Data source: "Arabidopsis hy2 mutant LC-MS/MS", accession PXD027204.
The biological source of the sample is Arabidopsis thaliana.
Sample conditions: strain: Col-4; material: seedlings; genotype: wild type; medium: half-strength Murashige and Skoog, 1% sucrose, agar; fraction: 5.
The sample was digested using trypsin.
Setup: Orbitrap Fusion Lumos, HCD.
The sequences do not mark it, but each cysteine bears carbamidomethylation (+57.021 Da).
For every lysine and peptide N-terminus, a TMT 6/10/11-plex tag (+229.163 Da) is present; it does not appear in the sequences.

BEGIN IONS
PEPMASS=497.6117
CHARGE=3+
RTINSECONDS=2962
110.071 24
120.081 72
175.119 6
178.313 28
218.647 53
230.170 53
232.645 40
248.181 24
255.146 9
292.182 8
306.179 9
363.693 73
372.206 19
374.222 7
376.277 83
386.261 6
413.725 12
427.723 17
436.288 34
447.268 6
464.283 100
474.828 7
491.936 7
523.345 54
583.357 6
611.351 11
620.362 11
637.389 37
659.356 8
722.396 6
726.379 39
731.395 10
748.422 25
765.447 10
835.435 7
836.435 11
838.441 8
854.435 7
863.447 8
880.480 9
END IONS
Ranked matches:
#1 PHFDQNFK [firm]
Mods: only the fixed ones
Error: +3.3 ppm
Matched intensity: 77%
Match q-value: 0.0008
From protein: LIM domain-containing protein WLIM1 (WLIM1, Q94JX5)
Protein's organism: Arabidopsis thaliana
Residues the ladder does not order: P1-H2
What each peak is: 464.283 [b_2]; 376.277 [y_1]; 363.693 [b_4²⁺]; 120.081 [immonium F]; 523.345 [y_2]; 230.170 [cleaved tag]; 232.645 [b_2²⁺]; 726.379 [b_4]; 637.389 [y_3]; 436.288 [a_2]; 748.422 [y_4-NH3]; 110.071 [immonium H]; 427.723 [b_5²⁺]; 836.435 [b_5-H2O]; 620.362 [y_3-NH3]; 611.351 [b_3]; 765.447 [y_4]; 880.480 [y_5]; 306.179 [b_3²⁺]; 863.447 [y_5-NH3]; 491.936 [precursor-NH3³⁺]; 854.435 [b_5]; 583.357 [a_3]